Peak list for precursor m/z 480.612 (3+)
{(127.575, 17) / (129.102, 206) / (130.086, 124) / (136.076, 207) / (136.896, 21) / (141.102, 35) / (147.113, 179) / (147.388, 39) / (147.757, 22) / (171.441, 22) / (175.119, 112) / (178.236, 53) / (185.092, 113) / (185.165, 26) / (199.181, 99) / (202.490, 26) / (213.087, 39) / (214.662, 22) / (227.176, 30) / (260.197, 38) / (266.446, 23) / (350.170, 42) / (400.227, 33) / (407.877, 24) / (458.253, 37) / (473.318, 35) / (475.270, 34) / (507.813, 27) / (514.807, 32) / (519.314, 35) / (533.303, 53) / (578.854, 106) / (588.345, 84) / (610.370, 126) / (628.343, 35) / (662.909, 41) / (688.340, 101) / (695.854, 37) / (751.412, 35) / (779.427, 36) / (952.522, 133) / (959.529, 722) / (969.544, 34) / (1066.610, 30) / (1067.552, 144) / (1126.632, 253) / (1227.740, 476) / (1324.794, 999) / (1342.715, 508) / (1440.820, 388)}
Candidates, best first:
1. DPAKRPTATELLK (confidence 99%)
Modified residues: none; Formula: C63H110N18O20; Backbone bonds with an ion: 7 of 12; Observed mass: 1438.814 Da; Stretches of unproven order: R5-E10
What each peak is: 147.11 = y1 +K, 260.20 = y2 +L, 514.81 = y9++, 578.85 = y10++ +K, 1227.74 = y11 +A, 1324.79 = y12 +P, 662.91 = y12++, 213.09 = b2 +DP, 1067.55 = b10, 129.10 = y1-H2O, 130.09 = y1-NH3, 185.09 = a2

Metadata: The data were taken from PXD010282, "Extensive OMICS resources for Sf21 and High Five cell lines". The study's record names Spodoptera frugiperda and Trichoplusia ni. Sample details: strain: High Five; material: cells; extract: tryptic peptides, high pH reversed-phase prefractionated; method: MaxQuant Andromeda peak list, HCD FTMS. The protease here was trypsin. Processing: isotope clusters collapsed and converted to charge 1; other peaks left as measured.